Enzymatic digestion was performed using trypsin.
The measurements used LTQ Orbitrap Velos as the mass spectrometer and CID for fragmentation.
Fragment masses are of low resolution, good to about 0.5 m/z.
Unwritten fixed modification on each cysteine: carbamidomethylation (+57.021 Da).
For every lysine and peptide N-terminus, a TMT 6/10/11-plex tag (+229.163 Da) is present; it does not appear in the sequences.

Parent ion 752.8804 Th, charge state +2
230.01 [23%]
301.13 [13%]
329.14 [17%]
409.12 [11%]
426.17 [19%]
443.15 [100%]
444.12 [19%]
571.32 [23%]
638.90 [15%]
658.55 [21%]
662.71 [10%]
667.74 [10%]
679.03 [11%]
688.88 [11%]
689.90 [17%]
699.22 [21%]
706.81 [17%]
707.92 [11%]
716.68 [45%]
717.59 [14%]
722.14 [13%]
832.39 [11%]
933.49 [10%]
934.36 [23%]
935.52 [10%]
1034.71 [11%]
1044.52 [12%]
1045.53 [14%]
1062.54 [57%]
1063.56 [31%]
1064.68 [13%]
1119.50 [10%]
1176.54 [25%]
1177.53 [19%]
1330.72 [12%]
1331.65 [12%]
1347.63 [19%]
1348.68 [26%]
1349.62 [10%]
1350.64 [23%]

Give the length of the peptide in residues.
12 residues in total.

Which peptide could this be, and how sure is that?
VNQSSSTEGPNR (prob. 0.99)

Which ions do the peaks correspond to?
934.36: y9 | 1176.54: y11 +NQ | 329.14: b1 +V | 571.32: b3 +NQ | 658.55: b4 +S | 832.39: b6 +SS | 933.49: b7 +T | 1119.50: b9 +EG | 1330.72: b11 +PN | 301.13: a1 | 426.17: b2-NH3 or y4-NH3 | 443.15: y4 or b2 | 1044.52: b8-H2O or y10-H2O | 1045.53: b8-NH3 or y10-NH3 | 1062.54: y10 or b8 | 935.52: y9 M+1 | 1177.53: y11 M+1

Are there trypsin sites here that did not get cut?
None.

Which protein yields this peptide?
UBC core domain-containing protein (PECAL_1P26340, A0A8J2WT31), residues 502 to 513.

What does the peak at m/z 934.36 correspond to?
The peak at m/z 934.36 is assigned to y9, which represents the last 9 residues (SSSTEGPNR), charge 1+.

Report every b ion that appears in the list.
b1, b3, b4, b6, b7, b9 and b11.